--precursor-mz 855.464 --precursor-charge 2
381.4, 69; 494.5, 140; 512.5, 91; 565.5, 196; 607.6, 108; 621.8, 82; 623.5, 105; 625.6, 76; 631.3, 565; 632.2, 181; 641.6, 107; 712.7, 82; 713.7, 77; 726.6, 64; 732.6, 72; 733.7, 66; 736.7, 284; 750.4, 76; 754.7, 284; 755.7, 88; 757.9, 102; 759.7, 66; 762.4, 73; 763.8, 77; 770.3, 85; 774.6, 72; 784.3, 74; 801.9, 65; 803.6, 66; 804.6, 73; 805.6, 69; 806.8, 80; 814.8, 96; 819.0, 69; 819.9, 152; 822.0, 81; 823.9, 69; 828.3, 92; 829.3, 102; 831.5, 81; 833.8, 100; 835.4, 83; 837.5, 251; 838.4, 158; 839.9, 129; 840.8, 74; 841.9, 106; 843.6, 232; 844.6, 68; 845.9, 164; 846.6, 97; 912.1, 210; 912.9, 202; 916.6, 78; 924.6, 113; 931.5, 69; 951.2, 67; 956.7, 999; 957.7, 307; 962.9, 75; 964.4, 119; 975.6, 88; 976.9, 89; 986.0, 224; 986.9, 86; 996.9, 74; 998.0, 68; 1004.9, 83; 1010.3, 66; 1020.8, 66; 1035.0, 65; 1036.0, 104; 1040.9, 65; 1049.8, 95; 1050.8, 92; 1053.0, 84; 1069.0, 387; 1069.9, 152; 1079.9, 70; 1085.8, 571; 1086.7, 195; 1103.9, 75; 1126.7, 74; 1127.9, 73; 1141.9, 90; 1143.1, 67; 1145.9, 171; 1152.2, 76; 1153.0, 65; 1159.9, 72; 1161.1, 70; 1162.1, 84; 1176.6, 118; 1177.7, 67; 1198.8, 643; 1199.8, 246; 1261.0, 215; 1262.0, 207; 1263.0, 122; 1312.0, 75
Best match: ILATILEPFM[+15.9949]PSFSK (99%)
Modified residues: oxidation on M10
Elemental formula: C81H128N16O22S
Calculated monoisotopic mass: 1708.9110 Da
Explained intensity: 34%
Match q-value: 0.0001
Precursor neutral mass: 1708.913 Da
Order not fixed by the main ion series: I1-I5, P8-M10, P11-K15
What each peak is: 565.5 -> y5; 956.7 -> y8 +PFM[+15.9949]; 1085.8 -> y9 +E; 1198.8 -> y10 +L; 512.5 -> b5; 625.6 -> b6 +L; 754.7 -> b7 +E; 1145.9 -> b10 +PFM[+15.9949]; 494.5 -> b5-H2O; 607.6 -> b6-H2O; 736.7 -> b7-H2O; 833.8 -> b8-H2O; 846.6 -> prec-H2O++; 755.7 -> b7 isotope; 957.7 -> y8 isotope; 1086.7 -> y9 isotope; 1199.8 -> y10 isotope

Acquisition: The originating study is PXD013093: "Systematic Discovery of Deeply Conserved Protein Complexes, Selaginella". Source species: Selaginella moellendorffii. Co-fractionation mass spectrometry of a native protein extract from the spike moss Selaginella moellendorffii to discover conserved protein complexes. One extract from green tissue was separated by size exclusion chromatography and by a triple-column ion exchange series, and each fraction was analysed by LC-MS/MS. Conditions of this sample: run type: fraction series; material: green tissue; extract: native protein extract, size exclusion chromatography; fraction: SEC fraction 20. The proteins were cleaved with trypsin. The peptides were measured on Orbitrap Fusion Lumos. Fragments were measured at unit resolution, so match them within 0.5 m/z.